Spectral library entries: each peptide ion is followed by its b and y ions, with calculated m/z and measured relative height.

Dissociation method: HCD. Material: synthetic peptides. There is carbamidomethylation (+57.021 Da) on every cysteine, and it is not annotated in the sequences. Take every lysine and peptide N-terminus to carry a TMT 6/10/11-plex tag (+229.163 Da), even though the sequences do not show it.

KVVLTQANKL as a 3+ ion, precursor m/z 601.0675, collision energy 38
(294.2177 190) = b1++
(343.7519 450) = b2++
(393.2861 999) = b3++
(449.8281 609) = b4++
(489.3598 180) = y2
(500.3520 360) = b5++
(558.3529 20) = y8++
(564.3813 470) = b6++
(587.4281 70) = b1
(599.8998 250) = b7++
(603.4027 350) = y3
(656.9213 110) = b8++
(674.4398 470) = y4
(686.4965 90) = b2
(785.5649 80) = b3
(802.4984 230) = y5
(898.6490 90) = b4
(903.5461 270) = y6
(1016.6302 190) = y7
(1115.6986 70) = y8
(1127.7552 30) = b6
(1214.7670 30) = y9

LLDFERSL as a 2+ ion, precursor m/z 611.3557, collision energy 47
(132.1019 120) = y1
(219.1339 130) = y2
(343.2543 500) = b1
(375.2350 200) = y3
(456.3383 200) = b2
(502.2923 20) = b6++
(504.2776 30) = y4
(545.8083 10) = b7++
(571.3653 999) = b3
(651.3461 280) = y5
(718.4337 130) = b4
(766.3730 70) = y6
(847.4763 60) = b5
(879.4570 60) = y7

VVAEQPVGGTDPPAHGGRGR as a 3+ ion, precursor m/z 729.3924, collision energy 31
(329.2386 20) = b1
(404.2202 20) = y8++
(428.3070 20) = b2
(452.7466 999) = y9++
(499.3441 10) = b3
(628.3867 30) = b4
(756.4453 70) = b5
(904.4860 30) = y9
(952.5665 20) = b7
(1009.5880 10) = b8
(1282.6841 280) = b11

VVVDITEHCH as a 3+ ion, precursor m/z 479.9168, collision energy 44
(156.0768 290) = y1
(227.0868 60) = y3++
(316.1074 450) = y2
(329.2386 979) = b1
(342.1319 20) = y5++
(428.3070 999) = b2
(453.1663 130) = y3
(527.3754 270) = b3
(582.2089 30) = y4
(642.4024 819) = b4
(683.2566 50) = y5
(755.4865 20) = b5

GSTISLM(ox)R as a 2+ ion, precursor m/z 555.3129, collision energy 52
(175.1190 979) = y1
(287.1917 180) = b1
(374.2237 290) = b2
(475.2714 999) = b3
(588.3555 440) = b4
(675.3875 360) = b5
(788.4716 30) = b6

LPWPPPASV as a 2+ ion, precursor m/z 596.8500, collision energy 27
(205.1183 120) = y2
(343.2543 100) = b1
(373.2082 60) = y4
(440.3070 20) = b2
(470.2609 280) = y5
(567.3137 539) = y6
(626.3864 999) = b3
(723.4391 130) = b4
(988.5817 70) = b7

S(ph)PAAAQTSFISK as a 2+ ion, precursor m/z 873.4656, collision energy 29
(376.2757 210) = y1
(397.1686 999) = b1
(463.3078 340) = y2
(565.2584 130) = b3
(576.3918 130) = y3
(636.2955 150) = b4
(675.3849 40) = y11++
(707.3327 70) = b5
(723.4603 80) = y4
(810.4922 160) = y5
(835.3912 50) = b6
(911.5400 130) = y6
(1039.5985 90) = y7
(1110.6356 130) = y8
(1181.6727 60) = y9
(1283.6234 10) = b10
(1349.7626 320) = y11

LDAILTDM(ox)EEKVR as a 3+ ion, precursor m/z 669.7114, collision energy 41
(175.1190 500) = y1
(274.1874 60) = y2
(316.2263 190) = y3++
(343.2543 250) = b1
(380.7476 200) = y4++
(445.2689 130) = y5++
(458.2812 829) = b2
(518.7866 50) = y6++
(529.3184 829) = b3
(631.4453 70) = y3
(642.4024 999) = b4
(755.4865 370) = b5
(760.4879 60) = y4
(856.5341 90) = b6
(889.5305 60) = y5
(971.5611 370) = b7
(1036.5658 30) = y6

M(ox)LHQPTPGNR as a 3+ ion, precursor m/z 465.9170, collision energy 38
(175.1190 240) = y1
(222.1217 140) = y4++
(272.6455 10) = y5++
(289.1619 20) = y2
(314.1779 160) = b3++
(321.1719 40) = y6++
(377.2056 300) = b1
(378.2072 230) = b4++
(443.2361 969) = y4
(490.2897 280) = b2
(544.2838 160) = y5
(627.3486 290) = b3
(641.3365 999) = y6
(755.4072 40) = b4
(769.3951 30) = y7

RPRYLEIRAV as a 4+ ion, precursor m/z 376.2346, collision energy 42
(118.0863 337) = y1
(189.1234 132) = y2
(193.6393 373) = b1++
(213.8132 337) = b3+++
(242.1657 60) = b2++
(268.1677 156) = b4+++
(305.8624 84) = b5+++
(320.2162 265) = b3++
(345.2245 470) = y3
(348.8766 939) = b6+++
(386.2713 72) = b1
(386.5713 96) = b7+++
(401.7479 120) = b4++
(432.2529 60) = y7++
(458.3085 999) = y4
(483.3241 132) = b2
(510.3035 72) = y8++
(522.8112 638) = b6++
(558.8298 144) = y9++
(579.3533 169) = b7++
(587.3511 445) = y5
(700.4352 108) = y6
(863.4985 96) = y7